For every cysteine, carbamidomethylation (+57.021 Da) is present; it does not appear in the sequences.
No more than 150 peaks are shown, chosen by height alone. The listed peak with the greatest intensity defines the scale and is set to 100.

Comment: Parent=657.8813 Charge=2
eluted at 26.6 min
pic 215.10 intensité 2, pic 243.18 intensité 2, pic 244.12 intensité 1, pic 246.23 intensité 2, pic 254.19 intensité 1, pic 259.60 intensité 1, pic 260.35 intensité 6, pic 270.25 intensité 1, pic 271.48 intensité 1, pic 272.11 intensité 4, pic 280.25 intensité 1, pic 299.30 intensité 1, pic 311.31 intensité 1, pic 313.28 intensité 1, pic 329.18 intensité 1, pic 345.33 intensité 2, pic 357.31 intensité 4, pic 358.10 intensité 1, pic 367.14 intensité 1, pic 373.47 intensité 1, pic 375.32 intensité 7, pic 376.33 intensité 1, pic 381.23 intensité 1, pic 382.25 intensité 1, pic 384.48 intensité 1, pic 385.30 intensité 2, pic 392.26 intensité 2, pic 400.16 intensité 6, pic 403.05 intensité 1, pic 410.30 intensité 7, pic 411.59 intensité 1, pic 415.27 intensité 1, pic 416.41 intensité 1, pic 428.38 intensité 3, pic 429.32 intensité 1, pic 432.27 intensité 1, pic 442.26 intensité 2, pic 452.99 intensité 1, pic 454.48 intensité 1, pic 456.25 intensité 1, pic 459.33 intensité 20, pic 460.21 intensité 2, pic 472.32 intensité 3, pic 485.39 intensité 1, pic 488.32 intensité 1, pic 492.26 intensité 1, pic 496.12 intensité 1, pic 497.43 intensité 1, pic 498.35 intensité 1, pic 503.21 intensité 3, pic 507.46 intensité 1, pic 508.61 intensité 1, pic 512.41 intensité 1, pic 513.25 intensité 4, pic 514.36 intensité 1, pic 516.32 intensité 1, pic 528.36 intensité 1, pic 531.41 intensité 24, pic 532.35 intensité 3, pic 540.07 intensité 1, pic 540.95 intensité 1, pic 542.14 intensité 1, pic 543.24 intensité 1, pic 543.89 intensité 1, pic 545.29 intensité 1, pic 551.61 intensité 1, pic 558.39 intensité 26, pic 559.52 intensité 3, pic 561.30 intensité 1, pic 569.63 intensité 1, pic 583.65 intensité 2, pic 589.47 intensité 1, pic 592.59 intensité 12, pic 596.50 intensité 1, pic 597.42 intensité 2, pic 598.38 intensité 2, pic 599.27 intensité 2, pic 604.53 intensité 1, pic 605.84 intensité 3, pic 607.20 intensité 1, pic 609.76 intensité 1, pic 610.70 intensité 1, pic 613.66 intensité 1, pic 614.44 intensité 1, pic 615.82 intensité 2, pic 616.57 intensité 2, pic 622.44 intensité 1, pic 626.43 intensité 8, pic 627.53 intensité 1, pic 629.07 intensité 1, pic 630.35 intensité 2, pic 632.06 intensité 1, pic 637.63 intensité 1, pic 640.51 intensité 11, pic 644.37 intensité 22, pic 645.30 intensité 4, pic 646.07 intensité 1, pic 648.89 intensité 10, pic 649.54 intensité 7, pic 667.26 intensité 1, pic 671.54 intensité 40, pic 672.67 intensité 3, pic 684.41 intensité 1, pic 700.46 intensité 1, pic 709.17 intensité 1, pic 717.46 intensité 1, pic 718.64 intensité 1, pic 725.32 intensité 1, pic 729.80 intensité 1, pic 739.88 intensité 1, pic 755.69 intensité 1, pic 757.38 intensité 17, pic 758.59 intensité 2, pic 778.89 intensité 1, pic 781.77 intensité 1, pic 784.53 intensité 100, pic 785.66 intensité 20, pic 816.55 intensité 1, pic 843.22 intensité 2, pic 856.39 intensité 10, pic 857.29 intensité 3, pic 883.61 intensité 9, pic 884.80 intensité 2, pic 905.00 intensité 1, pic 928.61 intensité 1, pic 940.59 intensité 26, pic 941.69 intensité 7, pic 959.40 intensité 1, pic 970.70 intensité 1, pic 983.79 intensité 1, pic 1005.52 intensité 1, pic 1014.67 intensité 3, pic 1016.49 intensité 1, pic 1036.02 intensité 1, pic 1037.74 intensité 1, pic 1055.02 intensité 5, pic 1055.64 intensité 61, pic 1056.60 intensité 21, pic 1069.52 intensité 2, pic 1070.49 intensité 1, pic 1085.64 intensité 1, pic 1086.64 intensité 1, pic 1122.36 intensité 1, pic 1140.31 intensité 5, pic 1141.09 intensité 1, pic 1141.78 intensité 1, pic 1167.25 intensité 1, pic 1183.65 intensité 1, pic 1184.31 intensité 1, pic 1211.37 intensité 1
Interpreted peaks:
| m/z | ion |
|---|---|
| 784.53 | y7 |
| 1055.64 | y10 |
| 671.54 | y6 |
| 940.59 | y9 |
| 558.39 | y5 |
| 531.41 | b5 |
| 644.37 | b6 |
| 1056.60 | y10 13C |
| 785.66 | y7 13C |
| 459.33 | y4 |
| 757.38 | b7 |
| 592.59 | y11(2+) |
| 648.89 | parent-H2O(2+) |
| 856.39 | b8 |
| 883.61 | y8 |
| 626.43 | b6-H2O |
| 375.32 | b3 |
| 941.69 | y9 13C |
| 260.35 | b2 |
| 513.25 | b5-H2O |
| 357.31 | b3-H2O |
| 645.30 | b6 13C |
| 672.67 | y6 13C |
| 559.52 | y5 13C |
| 503.21 | a5 |
| 532.35 | b5 13C |
| 857.29 | b8 13C |
| 345.33 | y3 |
| 884.80 | y8 13C |
| 460.21 | y4 13C |
| 514.36 | b5-H2O 13C |
| 627.53 | b6-H2O 13C |
| 376.33 | b3 13C |
Interpretation: MKDGVILVNVAR
Reliability: almost certain
Next best: none found
Modified residues: none; Calculated mass: 1313.7489 Da; Precursor mass error: -0.7 ppm; Intensity explained: 74%; Cleavages seen: 9 of 11; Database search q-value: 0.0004; Protein: D-lactate dehydrogenase (ldhA, A0A136WBX3); Protein positions: 220-231; Measured neutral mass: 1313.748 Da; Residues the ladder does not order: V10-R12

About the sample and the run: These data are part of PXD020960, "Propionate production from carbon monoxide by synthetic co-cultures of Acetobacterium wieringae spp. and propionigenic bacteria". Organisms in this study: Acetobacterium wieringae and Anaerotignum neopropionicum DSM 3847. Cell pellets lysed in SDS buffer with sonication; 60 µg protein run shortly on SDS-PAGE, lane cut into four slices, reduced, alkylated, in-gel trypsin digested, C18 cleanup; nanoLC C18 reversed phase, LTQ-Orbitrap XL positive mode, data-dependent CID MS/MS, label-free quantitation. Sample conditions: strain: Acetobacterium wieringae strain JM + Anaerotignum neopropionicum DSM 3847; material: cell pellet; treatment: carbon monoxide with 20 mM acetate; medium: basal medium with 1 mM formate, 0.1 g/L yeast extract, 20 mM acetate, CO/N2/CO2 (50:30:20) headspace; time: day 15; extract: SDS lysate, in-gel trypsin digest; fraction: gel slice 1. The enzyme used for digestion was trypsin. Fragmentation used: CID. Fragment masses are of low resolution, good to about 0.5 m/z.